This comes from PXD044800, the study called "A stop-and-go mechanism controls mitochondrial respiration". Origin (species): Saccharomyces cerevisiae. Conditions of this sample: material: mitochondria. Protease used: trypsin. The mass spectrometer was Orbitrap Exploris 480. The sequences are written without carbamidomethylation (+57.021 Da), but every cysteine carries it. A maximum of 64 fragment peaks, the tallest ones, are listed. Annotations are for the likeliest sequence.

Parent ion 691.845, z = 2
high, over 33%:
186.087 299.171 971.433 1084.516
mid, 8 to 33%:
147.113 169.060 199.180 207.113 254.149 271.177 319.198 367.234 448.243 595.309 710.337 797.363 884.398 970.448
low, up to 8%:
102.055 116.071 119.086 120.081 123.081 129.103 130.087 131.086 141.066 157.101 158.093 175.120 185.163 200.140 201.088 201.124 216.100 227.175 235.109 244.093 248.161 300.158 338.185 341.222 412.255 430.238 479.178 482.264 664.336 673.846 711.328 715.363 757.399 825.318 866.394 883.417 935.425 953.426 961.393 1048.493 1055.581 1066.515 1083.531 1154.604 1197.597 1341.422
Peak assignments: 147.113 -> y1 +K; 248.161 -> y2 +T; 319.198 -> y3 +A; 448.243 -> y4 +E; 595.309 -> y5 +F; 710.337 -> y6 +N(+0.98); 797.363 -> y7 +S; 884.398 -> y8 +S; 971.433 -> y9 +S; 1084.516 -> y10 +L; 1197.597 -> y11 +L; 186.087 -> b2 +AN; 299.171 -> b3 +L; 412.255 -> b4 +L; 129.103 -> y1-H2O; 130.087 -> y1-NH3; 866.394 -> y8-H2O; 953.426 -> y9-H2O; 1066.515 -> y10-H2O; 169.060 -> b2-NH3; 482.264 -> b5-NH3; 158.093 -> a2; 271.177 -> a3; 199.180 -> internal LL-CO; 201.088 -> internal EA; 201.124 -> internal LS; 227.175 -> internal LL; 479.178 -> internal SN(+0.98)FE; 102.055 -> immonium E; 120.081 -> immonium F
Interpretation: ANLLSSSN(+0.98)FEATK
Estimated confidence: confident
Explained intensity: 78%
Bonds covered: 11 of 12
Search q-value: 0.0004
Precursor neutral mass: 1381.675 Da
Residues whose order the peaks leave open: A1-N2